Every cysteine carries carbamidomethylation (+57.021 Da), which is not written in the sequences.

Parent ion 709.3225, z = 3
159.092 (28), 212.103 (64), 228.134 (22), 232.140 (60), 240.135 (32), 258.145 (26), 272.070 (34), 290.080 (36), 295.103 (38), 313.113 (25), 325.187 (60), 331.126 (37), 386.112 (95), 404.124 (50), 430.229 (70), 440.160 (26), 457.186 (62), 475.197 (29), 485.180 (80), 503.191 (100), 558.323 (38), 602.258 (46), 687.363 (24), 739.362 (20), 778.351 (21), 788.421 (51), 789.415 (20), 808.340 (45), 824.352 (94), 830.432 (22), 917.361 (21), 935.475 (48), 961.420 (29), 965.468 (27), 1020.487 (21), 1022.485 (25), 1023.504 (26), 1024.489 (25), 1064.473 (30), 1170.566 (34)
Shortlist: {"ECNVVQSDQMFTEKPNIS": "99%"}
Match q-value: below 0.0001
Precursor neutral mass: 2124.946 Da
Peak annotations: int PN (212.103) | int VQ (228.134) | int EK-H2O (240.135) | int EK (258.145) | b2-H2O+ (272.070) | b2+ (290.080) | int QSD-H2O (313.113) | int PNI (325.187) | int QSD (331.126) | b3-H2O+ (386.112) | b3+ (404.124) | y4+ (430.229) | a4+ (475.197) | b4-H2O+ (485.180) | b4+ (503.191) | y5+ (558.323) | b5+ (602.258) | y6+ (687.363) | y7+ (788.421) | y8+ (935.475)

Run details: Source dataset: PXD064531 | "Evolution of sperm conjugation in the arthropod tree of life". Digested with trypsin. Recorded on Orbitrap Fusion Lumos.